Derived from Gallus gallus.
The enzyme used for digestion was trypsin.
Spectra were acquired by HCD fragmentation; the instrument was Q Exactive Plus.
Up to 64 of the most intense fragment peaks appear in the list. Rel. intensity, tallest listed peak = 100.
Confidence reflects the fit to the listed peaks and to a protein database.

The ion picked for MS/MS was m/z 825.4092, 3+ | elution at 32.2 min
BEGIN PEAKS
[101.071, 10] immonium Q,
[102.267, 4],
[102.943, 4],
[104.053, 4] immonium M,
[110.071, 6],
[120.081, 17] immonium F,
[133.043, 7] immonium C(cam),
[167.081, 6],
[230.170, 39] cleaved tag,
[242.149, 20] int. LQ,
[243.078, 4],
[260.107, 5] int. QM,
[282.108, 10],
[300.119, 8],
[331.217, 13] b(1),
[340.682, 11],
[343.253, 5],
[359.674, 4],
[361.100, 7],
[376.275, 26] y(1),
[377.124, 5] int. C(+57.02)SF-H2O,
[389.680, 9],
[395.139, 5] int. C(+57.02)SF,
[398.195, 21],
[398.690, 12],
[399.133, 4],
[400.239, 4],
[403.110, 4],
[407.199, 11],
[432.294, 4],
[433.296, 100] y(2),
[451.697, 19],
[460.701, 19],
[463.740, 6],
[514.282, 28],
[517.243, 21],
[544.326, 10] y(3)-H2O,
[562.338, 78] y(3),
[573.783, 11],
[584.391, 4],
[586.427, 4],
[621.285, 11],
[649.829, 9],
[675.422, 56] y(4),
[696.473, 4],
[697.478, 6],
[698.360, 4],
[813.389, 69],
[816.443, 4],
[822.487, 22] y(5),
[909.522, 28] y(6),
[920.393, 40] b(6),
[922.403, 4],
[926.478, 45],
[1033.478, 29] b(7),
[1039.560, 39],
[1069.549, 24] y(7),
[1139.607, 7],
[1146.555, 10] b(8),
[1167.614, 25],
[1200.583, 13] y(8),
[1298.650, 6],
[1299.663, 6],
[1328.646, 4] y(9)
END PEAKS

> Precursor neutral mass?
Evaluating 3 × (m/z − 1.00728) gives 2473.206 Da.

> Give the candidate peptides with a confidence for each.
(+229.16)-TC(+57.02)NP(+15.99)SDILQMC(+57.02)SFLEGK(+229.16) 99%

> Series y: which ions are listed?
y1, y2, y3, y4, y5, y6, y7, y8 and y9.

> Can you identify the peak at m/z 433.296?
m/z 433.296: y(2), the last 2 residues (GK), charge 1+.

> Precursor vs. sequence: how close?
The expected m/z is 825.4092, making the error 0.0 ppm.